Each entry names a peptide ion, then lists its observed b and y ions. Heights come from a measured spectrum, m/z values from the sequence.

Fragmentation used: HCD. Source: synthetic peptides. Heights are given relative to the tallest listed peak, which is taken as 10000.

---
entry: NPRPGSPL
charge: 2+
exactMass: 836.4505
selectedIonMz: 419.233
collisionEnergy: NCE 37
peak_list:
  - [212.103, 500, "b2"]
  - [229.155, 10000, "y2"]
  - [316.187, 300, "y3"]
  - [368.204, 1801, "b3"]
  - [465.257, 200, "b4"]
  - [470.261, 400, "y5"]
  - [522.278, 1400, "b5"]
  - [609.310, 5098, "b6"]
  - [626.362, 600, "y6"]
  - [723.415, 1100, "y7"]

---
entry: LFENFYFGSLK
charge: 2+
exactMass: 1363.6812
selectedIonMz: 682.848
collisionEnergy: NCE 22
peak_list:
  - [147.113, 600, "y1"]
  - [260.197, 600, "y2"]
  - [261.160, 7500, "b2"]
  - [347.229, 500, "y3"]
  - [390.202, 2200, "b3"]
  - [404.250, 1899, "y4"]
  - [431.229, 400, "y7²⁺"]
  - [488.250, 200, "y8²⁺"]
  - [504.245, 1200, "b4"]
  - [551.319, 2600, "y5"]
  - [552.772, 1300, "y9²⁺"]
  - [626.306, 2500, "y10²⁺"]
  - [651.314, 1100, "b5"]
  - [714.382, 4900, "y6"]
  - [814.377, 200, "b6"]
  - [861.451, 3301, "y7"]
  - [961.445, 300, "b7"]
  - [975.493, 5400, "y8"]
  - [1104.536, 10000, "y9"]
  - [1218.583, 100, "b10"]
  - [1251.604, 1300, "y10"]

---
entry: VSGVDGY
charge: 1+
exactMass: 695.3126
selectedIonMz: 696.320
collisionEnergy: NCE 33
peak_list:
  - [182.081, 4587, "y1"]
  - [187.108, 5293, "b2"]
  - [239.103, 2588, "y2"]
  - [244.129, 10000, "b3"]
  - [343.198, 2825, "b4"]
  - [354.130, 3882, "y3"]
  - [453.198, 588, "y4"]
  - [458.225, 2354, "b5"]
  - [515.246, 706, "b6"]
  - [597.251, 1177, "y6"]

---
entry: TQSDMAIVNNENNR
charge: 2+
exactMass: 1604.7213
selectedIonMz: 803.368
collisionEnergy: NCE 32
peak_list:
  - [175.119, 800, "y1"]
  - [230.114, 6099, "b2"]
  - [289.162, 400, "y2"]
  - [317.146, 900, "b3"]
  - [403.205, 1500, "y3"]
  - [432.173, 1801, "b4"]
  - [532.247, 900, "y4"]
  - [563.213, 300, "b5"]
  - [634.250, 1000, "b6"]
  - [646.290, 1600, "y5"]
  - [747.334, 300, "b7"]
  - [760.333, 6201, "y6"]
  - [859.402, 10000, "y7"]
  - [972.486, 6499, "y8"]
  - [1043.523, 5400, "y9"]
  - [1174.563, 2500, "y10"]
  - [1289.590, 1500, "y11"]
  - [1376.622, 5601, "y12"]

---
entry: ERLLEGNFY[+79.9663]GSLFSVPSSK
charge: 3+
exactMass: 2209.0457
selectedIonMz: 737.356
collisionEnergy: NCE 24
peak_list:
  - [147.113, 200, "y1"]
  - [234.145, 100, "y2"]
  - [286.151, 200, "b2"]
  - [321.177, 400, "y3"]
  - [376.203, 700, "y7²⁺"]
  - [399.235, 200, "b3"]
  - [406.717, 100, "b7²⁺"]
  - [418.230, 9600, "y4"]
  - [432.745, 400, "y8²⁺"]
  - [480.251, 500, "b8²⁺"]
  - [504.772, 200, "y10²⁺"]
  - [512.319, 700, "b4"]
  - [517.298, 1600, "y5"]
  - [601.766, 1700, "b9²⁺"]
  - [604.330, 5601, "y6"]
  - [626.286, 200, "y11²⁺"]
  - [630.276, 1400, "b10²⁺"]
  - [641.362, 1300, "b5"]
  - [673.792, 2600, "b11²⁺"]
  - [698.383, 300, "b6"]
  - [699.821, 1600, "y12²⁺"]
  - [730.334, 1300, "b12²⁺"]
  - [751.398, 10000, "y7"]
  - [785.353, 200, "y14²⁺"]
  - [803.869, 500, "b13²⁺"]
  - [812.426, 2700, "b7"]
  - [847.385, 700, "b14²⁺"]
  - [864.483, 2100, "y8"]
  - [951.515, 1000, "y9"]
  - [959.495, 2100, "b8"]
  - [1008.536, 3899, "y10"]
  - [1032.477, 200, "b18²⁺"]
  - [1202.524, 300, "b9"]
  - [1251.566, 1400, "y11"]
  - [1259.546, 200, "b10"]
  - [1346.578, 800, "b11"]
  - [1459.662, 600, "b12"]

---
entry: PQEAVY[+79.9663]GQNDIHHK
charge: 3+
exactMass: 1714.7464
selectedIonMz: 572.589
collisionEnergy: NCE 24
peak_list:
  - [147.113, 1300, "y1"]
  - [226.119, 5200, "b2"]
  - [267.661, 2300, "y4²⁺"]
  - [284.172, 2100, "y2"]
  - [325.174, 400, "y5²⁺"]
  - [355.161, 2400, "b3"]
  - [382.196, 500, "y6²⁺"]
  - [421.231, 500, "y3"]
  - [426.198, 600, "b4"]
  - [474.736, 700, "y8²⁺"]
  - [525.267, 2700, "b5"]
  - [534.315, 700, "y4"]
  - [596.251, 2100, "y9²⁺"]
  - [645.785, 1801, "y10²⁺"]
  - [649.342, 1400, "y5"]
  - [681.304, 5200, "y11²⁺"]
  - [716.798, 2000, "b12²⁺"]
  - [745.825, 10000, "y12²⁺"]
  - [763.385, 1801, "y6"]
  - [768.296, 1600, "b6"]
  - [785.328, 3201, "b13²⁺"]
  - [809.854, 1700, "y13²⁺"]
  - [1182.446, 1500, "b10"]

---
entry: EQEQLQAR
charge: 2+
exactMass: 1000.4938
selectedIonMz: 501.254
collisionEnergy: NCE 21
peak_list:
  - [175.119, 2300, "y1"]
  - [246.156, 7998, "y2"]
  - [258.108, 3899, "b2"]
  - [308.182, 700, "y5²⁺"]
  - [372.704, 1700, "y6²⁺"]
  - [374.215, 10000, "y3"]
  - [387.151, 400, "b3"]
  - [436.733, 500, "y7²⁺"]
  - [487.299, 8901, "y4"]
  - [515.210, 200, "b4"]
  - [615.357, 4399, "y5"]
  - [628.294, 300, "b5"]
  - [744.400, 7598, "y6"]
  - [756.352, 200, "b6"]

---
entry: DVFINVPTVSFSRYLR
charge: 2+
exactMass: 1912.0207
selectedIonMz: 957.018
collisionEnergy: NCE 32
peak_list:
  - [175.119, 5000, "y1"]
  - [215.103, 3999, "b2"]
  - [362.171, 10000, "b3"]
  - [475.255, 3000, "b4"]
  - [589.298, 2000, "b5"]
  - [613.338, 3999, "y10²⁺"]
  - [662.872, 1000, "y11²⁺"]
  - [688.366, 2000, "b6"]
  - [776.436, 2000, "y13²⁺"]
  - [849.970, 2000, "y14²⁺"]
  - [899.504, 10000, "y15²⁺"]
  - [1225.669, 5000, "y10"]

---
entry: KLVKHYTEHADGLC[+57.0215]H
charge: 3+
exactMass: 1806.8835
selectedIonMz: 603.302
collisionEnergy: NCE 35
peak_list:
  - [156.077, 10000, "y1"]
  - [242.186, 700, "b2"]
  - [316.107, 3000, "y2"]
  - [341.255, 1300, "b3"]
  - [405.172, 2000, "y7²⁺"]
  - [429.191, 200, "y3"]
  - [435.763, 200, "b7²⁺"]
  - [469.350, 700, "b4"]
  - [469.693, 200, "y8²⁺"]
  - [486.213, 1899, "y4"]
  - [500.285, 400, "b8²⁺"]
  - [520.217, 400, "y9²⁺"]
  - [568.814, 1300, "b9²⁺"]
  - [601.240, 1801, "y5"]
  - [601.748, 800, "y10²⁺"]
  - [604.333, 800, "b10²⁺"]
  - [606.409, 200, "b5"]
  - [670.278, 3201, "y11²⁺"]
  - [672.277, 2600, "y6"]
  - [690.357, 1100, "b12²⁺"]
  - [734.325, 1400, "y12²⁺"]
  - [746.899, 1200, "b13²⁺"]
  - [769.472, 200, "b6"]
  - [783.860, 1700, "y13²⁺"]
  - [809.336, 1000, "y7"]
  - [826.914, 900, "b14²⁺"]
  - [840.402, 1000, "y14²⁺"]
  - [870.520, 100, "b7"]
  - [938.378, 400, "y8"]
  - [999.562, 400, "b8"]
  - [1039.426, 800, "y9"]
  - [1202.490, 600, "y10"]
  - [1339.548, 100, "y11"]

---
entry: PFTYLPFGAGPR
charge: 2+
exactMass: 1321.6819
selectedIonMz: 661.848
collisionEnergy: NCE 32
peak_list:
  - [245.128, 2700, "b2"]
  - [329.193, 100, "y3"]
  - [346.176, 2300, "b3"]
  - [351.190, 300, "y7²⁺"]
  - [457.252, 300, "y5"]
  - [509.239, 1100, "b4"]
  - [604.320, 800, "y6"]
  - [622.324, 400, "b5"]
  - [701.373, 10000, "y7"]
  - [814.457, 2100, "y8"]
  - [977.520, 1899, "y9"]
  - [1078.568, 3999, "y10"]
  - [1225.636, 1100, "y11"]

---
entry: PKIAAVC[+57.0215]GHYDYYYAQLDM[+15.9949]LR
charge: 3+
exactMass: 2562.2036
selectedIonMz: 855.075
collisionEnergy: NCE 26
peak_list:
  - [175.119, 1500, "y1"]
  - [226.155, 5498, "b2"]
  - [339.239, 3701, "b3"]
  - [410.276, 1100, "b4"]
  - [435.238, 700, "y3"]
  - [481.313, 900, "b5"]
  - [549.282, 900, "b10²⁺"]
  - [550.265, 2200, "y4"]
  - [606.795, 3601, "b11²⁺"]
  - [663.349, 2700, "y5"]
  - [688.327, 4299, "b12²⁺"]
  - [769.858, 5801, "b13²⁺"]
  - [791.408, 3201, "y6"]
  - [851.390, 4299, "b14²⁺"]
  - [862.445, 3899, "y7"]
  - [886.909, 3999, "b15²⁺"]
  - [912.406, 1100, "y14²⁺"]
  - [934.493, 700, "b9"]
  - [950.938, 1700, "b16²⁺"]
  - [992.422, 3000, "y15²⁺"]
  - [1007.480, 900, "b17²⁺"]
  - [1025.508, 4299, "y8"]
  - [1041.956, 2100, "y16²⁺"]
  - [1064.994, 1100, "b18²⁺"]
  - [1077.475, 4299, "y17²⁺"]
  - [1112.993, 7598, "y18²⁺"]
  - [1169.535, 10000, "y19²⁺"]
  - [1188.572, 1899, "y9"]
  - [1195.053, 800, "b20²⁺"]
  - [1233.583, 600, "y20²⁺"]
  - [1351.635, 1200, "y10"]
  - [1466.662, 1500, "y11"]
  - [1629.725, 900, "y12"]